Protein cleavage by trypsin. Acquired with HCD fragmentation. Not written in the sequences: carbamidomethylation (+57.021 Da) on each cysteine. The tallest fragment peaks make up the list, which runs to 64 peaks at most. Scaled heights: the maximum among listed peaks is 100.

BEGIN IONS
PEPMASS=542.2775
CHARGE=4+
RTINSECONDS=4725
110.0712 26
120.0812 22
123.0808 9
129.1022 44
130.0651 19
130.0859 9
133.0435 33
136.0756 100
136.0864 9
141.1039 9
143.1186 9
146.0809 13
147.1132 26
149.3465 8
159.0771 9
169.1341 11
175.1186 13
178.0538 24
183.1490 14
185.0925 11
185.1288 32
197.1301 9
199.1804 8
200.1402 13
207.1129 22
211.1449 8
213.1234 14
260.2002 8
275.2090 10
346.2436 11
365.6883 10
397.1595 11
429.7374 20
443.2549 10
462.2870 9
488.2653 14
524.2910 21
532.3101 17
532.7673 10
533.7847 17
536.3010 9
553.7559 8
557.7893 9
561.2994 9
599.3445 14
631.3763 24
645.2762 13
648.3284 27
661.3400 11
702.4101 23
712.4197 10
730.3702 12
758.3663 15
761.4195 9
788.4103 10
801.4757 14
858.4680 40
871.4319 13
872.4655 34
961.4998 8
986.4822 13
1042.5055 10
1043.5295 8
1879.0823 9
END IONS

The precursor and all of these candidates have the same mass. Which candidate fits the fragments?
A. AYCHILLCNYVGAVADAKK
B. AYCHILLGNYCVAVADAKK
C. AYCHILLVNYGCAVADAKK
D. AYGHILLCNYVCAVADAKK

The answer is B. Matches among the b and y ions: 10 for A, 13 for B, 10 for C and 8 for D.

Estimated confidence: 0.99
Assignments:
  110.0712 H immonium
  129.1022 y1-H2O
  130.0859 y1-NH3
  133.0435 C(cam) immonium
  136.0756 Y immonium
  147.1132 y1
  207.1129 a2
  275.2090 y2
  346.2436 y3
  443.2549 y4-H2O
  532.3101 y5
  631.3763 y6
  645.2762 b5
  648.3284 y12(2+)
  702.4101 y7
  730.3702 a6
  758.3663 b6
  761.4195 y14(2+)
  801.4757 y8
  961.4998 y9
  1042.5055 b9